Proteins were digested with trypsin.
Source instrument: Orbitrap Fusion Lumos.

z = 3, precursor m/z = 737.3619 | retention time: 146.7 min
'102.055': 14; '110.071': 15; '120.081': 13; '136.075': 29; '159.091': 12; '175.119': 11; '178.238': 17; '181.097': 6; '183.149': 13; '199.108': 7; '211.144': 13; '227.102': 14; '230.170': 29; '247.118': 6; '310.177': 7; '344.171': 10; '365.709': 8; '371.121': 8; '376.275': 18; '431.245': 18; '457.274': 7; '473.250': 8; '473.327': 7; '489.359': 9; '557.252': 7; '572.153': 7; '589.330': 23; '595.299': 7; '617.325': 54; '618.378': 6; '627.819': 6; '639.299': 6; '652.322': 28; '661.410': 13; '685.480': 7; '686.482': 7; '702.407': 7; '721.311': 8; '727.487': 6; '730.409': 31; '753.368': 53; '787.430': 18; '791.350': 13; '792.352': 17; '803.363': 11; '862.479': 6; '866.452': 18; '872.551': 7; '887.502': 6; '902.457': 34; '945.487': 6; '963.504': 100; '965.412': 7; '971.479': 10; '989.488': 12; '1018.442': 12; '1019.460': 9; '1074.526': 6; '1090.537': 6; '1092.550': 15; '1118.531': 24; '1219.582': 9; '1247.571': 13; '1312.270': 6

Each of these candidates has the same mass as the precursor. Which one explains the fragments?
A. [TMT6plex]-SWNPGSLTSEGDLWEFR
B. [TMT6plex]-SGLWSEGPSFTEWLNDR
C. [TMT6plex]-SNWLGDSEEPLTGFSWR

Choose C, [TMT6plex]-SNWLGDSEEPLTGFSWR.

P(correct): 0.99
Annotation: imm(E) (102.055); imm(F) (120.081); imm(W) (159.091); y1 (175.119); internal-PL-CO (183.149); internal-EP-CO (199.108); internal-PL (211.144); internal-EP (227.102); tag ion (230.170); y2-NH3 (344.171); b2 (431.245); y8-H2O^2+ (473.250); a3 (589.330); y4 (595.299); b3 (617.325); y5 (652.322); b4 (730.409); y6 (753.368); b5 (787.430); y7 (866.452); b6 (902.457); y8-H2O (945.487); y8 (963.504); b7-H2O (971.479); b7 (989.488); a8 (1090.537); y9 (1092.550); b8 (1118.531); a9 (1219.582); b9 (1247.571)